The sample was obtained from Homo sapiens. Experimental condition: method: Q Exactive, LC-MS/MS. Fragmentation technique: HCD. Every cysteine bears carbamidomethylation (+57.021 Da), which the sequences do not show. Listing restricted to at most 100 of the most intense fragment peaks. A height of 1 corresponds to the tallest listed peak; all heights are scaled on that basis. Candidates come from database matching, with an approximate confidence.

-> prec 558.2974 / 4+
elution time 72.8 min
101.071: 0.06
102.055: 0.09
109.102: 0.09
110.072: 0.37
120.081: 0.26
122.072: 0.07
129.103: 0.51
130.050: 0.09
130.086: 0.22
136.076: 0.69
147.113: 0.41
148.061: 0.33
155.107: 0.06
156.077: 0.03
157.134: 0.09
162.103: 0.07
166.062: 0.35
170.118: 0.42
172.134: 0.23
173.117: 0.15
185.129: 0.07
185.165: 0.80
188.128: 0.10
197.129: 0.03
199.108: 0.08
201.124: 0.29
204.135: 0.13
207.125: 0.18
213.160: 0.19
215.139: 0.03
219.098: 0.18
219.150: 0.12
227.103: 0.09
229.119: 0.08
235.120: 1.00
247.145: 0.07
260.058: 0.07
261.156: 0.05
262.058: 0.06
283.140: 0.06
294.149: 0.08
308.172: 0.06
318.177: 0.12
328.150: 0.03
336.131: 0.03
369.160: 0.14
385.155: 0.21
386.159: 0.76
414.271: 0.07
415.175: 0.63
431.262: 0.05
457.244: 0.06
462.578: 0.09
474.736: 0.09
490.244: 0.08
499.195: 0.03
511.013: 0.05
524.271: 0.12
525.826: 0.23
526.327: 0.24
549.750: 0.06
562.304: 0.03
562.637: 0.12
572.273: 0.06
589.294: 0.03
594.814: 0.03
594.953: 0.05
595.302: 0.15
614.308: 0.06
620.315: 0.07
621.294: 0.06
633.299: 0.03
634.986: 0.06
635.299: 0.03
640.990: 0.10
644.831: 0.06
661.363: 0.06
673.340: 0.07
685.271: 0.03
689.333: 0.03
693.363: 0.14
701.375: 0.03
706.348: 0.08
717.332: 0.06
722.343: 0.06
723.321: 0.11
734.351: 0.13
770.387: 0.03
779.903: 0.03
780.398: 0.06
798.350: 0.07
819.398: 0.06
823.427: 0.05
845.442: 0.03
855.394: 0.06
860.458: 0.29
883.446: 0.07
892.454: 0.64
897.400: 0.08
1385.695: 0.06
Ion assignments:
y1	147.113
y2	294.149
y5++	308.172
y11++	644.831
y12	1385.695
y12++	693.363
y12+++	462.578
y16++	892.454
y16+++	595.302
y17+++	640.990
y18+++	673.340
b2	213.160
b8	845.442
y1-H2O	129.103
y1-NH3	130.086
y4-CH4SO	414.271
y12-CH4SO++	661.363
y14-H2O++	770.387
y16-CH4SO++	860.458
y16-H2O++	883.446
a2	185.165
internal-PET	328.150
internal-PHPETA	633.299
Imm-E	102.055
Imm-H	110.072
Plausible peptides:
1. LVPHPETAPTTVDRTHALM[Oxidation]K (prob. 90%)
Theoretical neutral mass: 2229.1576 Da
Share of listed intensity explained: 32%
Protein's organism: Homo sapiens